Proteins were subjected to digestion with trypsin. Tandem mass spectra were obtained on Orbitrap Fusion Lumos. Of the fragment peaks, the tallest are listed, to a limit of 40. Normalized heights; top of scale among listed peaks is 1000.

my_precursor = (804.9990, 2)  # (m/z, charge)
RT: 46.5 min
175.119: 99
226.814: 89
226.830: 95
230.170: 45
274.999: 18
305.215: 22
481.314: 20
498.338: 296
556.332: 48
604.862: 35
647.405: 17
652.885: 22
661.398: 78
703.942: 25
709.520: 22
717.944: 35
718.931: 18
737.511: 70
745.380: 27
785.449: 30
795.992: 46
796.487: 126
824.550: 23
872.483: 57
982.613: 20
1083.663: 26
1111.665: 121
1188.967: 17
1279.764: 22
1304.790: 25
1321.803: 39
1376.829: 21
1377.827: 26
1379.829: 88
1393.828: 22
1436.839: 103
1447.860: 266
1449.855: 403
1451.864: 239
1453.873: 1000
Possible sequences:
#1 [+304.2071]-K[+304.2071]SGTEPLIR (0.99)
Calculated monoisotopic mass: 1607.9856 Da
Share of listed intensity explained: 33%
Cleavages seen: 7 of 8
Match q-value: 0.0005
Observed mass: 1607.983 Da
Residues whose order the peaks leave open: G3-T4
Fragment matches: y1 (175.12), cleaved tag (305.22), y4-NH3 (481.31), y4 (498.34), b5^2 (556.33), b6^2 (604.86), b7-NH3^2 (652.89), b7^2 (661.40), a1 (709.52), b8^2 (717.94), b1 (737.51), y7 (785.45), parent-H2O^2 (795.99), parent-NH3^2 (796.49), b2 (824.55), y8 (872.48), b4 (982.61), a5 (1083.66), b5 (1111.67), b7-NH3 (1304.79), b7 (1321.80)